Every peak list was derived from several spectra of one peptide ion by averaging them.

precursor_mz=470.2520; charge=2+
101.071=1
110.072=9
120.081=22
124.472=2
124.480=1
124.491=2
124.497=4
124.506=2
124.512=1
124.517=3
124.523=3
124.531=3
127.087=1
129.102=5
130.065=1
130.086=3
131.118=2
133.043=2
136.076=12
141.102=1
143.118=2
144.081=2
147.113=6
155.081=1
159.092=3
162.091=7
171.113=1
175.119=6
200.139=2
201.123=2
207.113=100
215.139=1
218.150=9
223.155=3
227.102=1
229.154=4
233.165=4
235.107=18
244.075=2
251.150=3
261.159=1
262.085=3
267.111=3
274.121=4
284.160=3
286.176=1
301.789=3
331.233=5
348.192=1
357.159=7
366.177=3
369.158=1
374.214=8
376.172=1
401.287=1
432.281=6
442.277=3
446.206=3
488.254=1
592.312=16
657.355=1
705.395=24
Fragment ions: 147.113 (y1), 218.150 (y2), 331.233 (y3), 432.281 (y4), 592.312 (y5), 705.395 (y6), 235.107 (b2), 348.192 (b3), 129.102 (y1-H2O), 130.086 (y1-NH3), 200.139 (y2-H2O), 201.123 (y2-NH3), 207.113 (a2), 215.139 (internal TI), 233.165 (internal FL-CO), 244.075 (internal C(cam)T-H2O), 261.159 (internal FL), 262.085 (internal C(cam)T), 274.121 (internal LC(cam)), 286.176 (internal TIA), 446.206 (internal C(cam)TIA), 488.254 (internal LC(cam)TI), 120.081 (imm(F)), 133.043 (imm(C(cam)))
Best candidate: SFLC(cam)TIAK - very strong, 99%
Monoisotopic mass: 938.4895 Da
Share of listed intensity explained: 67%
Backbone bonds with an ion: 6 of 7
From protein: Ferric citrate uptake sigma factor FecI (fecI, P23484)
Protein's organism: Escherichia coli
Residues the ladder does not order: S1-F2

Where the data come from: Taxonomy: Escherichia coli. Ion dissociation was performed by HCD.